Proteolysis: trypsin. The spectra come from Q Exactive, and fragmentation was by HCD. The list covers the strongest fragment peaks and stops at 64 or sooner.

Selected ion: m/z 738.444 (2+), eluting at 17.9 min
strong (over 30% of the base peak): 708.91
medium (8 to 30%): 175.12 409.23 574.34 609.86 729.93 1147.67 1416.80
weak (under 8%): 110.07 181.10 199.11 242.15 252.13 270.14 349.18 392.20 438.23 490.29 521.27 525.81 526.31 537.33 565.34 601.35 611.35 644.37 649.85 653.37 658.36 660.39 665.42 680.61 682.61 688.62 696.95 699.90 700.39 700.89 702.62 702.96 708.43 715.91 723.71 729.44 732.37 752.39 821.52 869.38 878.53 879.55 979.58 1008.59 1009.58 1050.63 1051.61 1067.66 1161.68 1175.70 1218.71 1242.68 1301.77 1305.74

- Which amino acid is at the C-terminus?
  Arginine (R).

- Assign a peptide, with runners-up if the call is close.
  {"K[+42.0470]SAPATGGVKKPHR": 0.90}

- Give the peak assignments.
  y(1) 175.12, y(3) 409.23, y(4) 537.33, y(5) 665.42, y(7) 821.52, y(8) 878.53, y(9) 979.58, y(9)^2 490.29, y(10)^2 525.81, y(11) 1147.67, y(11)^2 574.34, y(12) 1218.71, y(12)^2 609.86, y(13) 1305.74, y(13)^2 653.37, b(11) 1067.66, b(13) 1301.77, y(3)-17 392.20, y(11)-18^2 565.34, y(13)-18^2 644.37, parent-18^2 729.44, parent-17^2 729.93, internal-PAT-18 252.13, internal-PAT 270.14, H immonium 110.07

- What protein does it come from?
  Histone H3.1 (H3C1, P68431), residues 28 to 41; it is shared, with other genes numbering 3.

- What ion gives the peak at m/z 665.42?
  For m/z 665.42, the assignment is y(5): the last 5 residues (KKPHR), charge 1+.

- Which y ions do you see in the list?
  y1, y3, y4, y5, y7, y8, y9, y10, y11, y12 and y13.

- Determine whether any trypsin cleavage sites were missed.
  1, namely after K10.